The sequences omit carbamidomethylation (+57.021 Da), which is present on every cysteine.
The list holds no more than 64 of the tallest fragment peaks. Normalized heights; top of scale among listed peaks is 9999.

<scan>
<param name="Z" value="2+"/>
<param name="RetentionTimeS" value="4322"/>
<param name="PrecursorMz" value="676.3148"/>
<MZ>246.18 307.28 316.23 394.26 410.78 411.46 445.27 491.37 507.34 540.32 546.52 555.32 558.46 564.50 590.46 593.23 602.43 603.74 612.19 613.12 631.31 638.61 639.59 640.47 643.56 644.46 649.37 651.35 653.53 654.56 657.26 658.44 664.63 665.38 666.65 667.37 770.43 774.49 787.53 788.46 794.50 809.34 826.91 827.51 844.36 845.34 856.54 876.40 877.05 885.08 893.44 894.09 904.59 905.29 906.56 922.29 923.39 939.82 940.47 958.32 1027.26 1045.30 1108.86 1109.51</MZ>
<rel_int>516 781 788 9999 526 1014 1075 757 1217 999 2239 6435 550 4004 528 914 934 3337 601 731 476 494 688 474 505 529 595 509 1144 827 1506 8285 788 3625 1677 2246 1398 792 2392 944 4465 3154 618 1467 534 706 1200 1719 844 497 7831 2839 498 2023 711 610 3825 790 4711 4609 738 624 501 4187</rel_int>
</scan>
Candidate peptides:
- EIWEETGISCK [0.99]
Modifications: only the fixed ones | Backbone bonds with an ion: 8 of 10 | Protein match: NAD-capped RNA hydrolase NPY1 (NPY1, P53164) | Residues: 272-282
What each peak is:
307.28: y2
394.26: y3
507.34: y4
564.50: y5
665.38: y6
794.50: y7
923.39: y8
1109.51: y9
555.32: y9++
558.46: b4
845.34: b7
958.32: b8
906.56: y8-NH3
540.32: b4-H2O
770.43: b6-H2O
827.51: b7-H2O
940.47: b8-H2O
546.52: y9-H2O++ or y5-H2O
667.37: parent-H2O++

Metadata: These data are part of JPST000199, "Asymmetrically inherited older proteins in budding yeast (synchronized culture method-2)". The sample is from Saccharomyces cerevisiae. Experimental condition: run type: fraction series; material: daughter cells; time: one synchronized cell cycle from virgin G1 cells; fraction: 3. Protein cleavage by trypsin. Instrument for these spectra: LTQ Orbitrap. Fragment tolerance: 0.5 m/z.